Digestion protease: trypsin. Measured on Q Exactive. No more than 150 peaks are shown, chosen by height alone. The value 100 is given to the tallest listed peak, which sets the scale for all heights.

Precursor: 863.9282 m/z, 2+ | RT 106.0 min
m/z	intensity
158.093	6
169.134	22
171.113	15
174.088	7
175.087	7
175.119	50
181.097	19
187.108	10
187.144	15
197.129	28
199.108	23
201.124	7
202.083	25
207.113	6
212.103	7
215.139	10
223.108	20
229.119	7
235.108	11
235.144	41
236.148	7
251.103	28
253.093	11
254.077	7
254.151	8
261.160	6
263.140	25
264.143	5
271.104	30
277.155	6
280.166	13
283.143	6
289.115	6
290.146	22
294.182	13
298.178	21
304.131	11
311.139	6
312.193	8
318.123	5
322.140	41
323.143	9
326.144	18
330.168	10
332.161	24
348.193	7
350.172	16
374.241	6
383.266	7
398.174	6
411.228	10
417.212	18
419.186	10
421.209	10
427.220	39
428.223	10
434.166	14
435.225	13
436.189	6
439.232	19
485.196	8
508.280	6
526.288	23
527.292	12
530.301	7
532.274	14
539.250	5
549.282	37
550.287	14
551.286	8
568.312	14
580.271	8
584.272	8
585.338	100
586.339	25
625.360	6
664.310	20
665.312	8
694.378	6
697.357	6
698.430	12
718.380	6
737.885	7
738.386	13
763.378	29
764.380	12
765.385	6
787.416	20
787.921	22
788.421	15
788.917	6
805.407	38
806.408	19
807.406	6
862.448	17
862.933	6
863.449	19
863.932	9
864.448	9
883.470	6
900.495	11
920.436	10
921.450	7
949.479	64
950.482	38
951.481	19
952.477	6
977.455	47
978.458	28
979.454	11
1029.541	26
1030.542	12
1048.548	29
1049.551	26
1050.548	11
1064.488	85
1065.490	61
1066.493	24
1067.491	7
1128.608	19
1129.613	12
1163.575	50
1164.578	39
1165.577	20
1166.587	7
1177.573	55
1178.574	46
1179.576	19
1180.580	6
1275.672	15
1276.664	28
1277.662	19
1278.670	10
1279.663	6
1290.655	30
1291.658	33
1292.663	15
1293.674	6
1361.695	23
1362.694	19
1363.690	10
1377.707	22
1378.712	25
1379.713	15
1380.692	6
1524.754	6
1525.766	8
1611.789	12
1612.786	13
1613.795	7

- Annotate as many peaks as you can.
  374.241 y3
585.338 y5
698.430 y6
900.495 y7
1029.541 y8
1128.608 y9
1275.672 y10
1525.766 y12
763.378 y12++
1612.786 y13
202.083 b2
289.115 b3
568.312 y5-NH3
883.470 y7-NH3
271.104 b3-H2O
434.166 b4-H2O
174.088 a2
863.932 parent++
586.339 y5 13C
1030.542 y8 13C
1129.613 y9 13C
1613.795 y13 13C

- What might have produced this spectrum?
  NSSYFVEW(+15.99)IPNNIK (0.90)

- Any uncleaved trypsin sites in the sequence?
  No, none.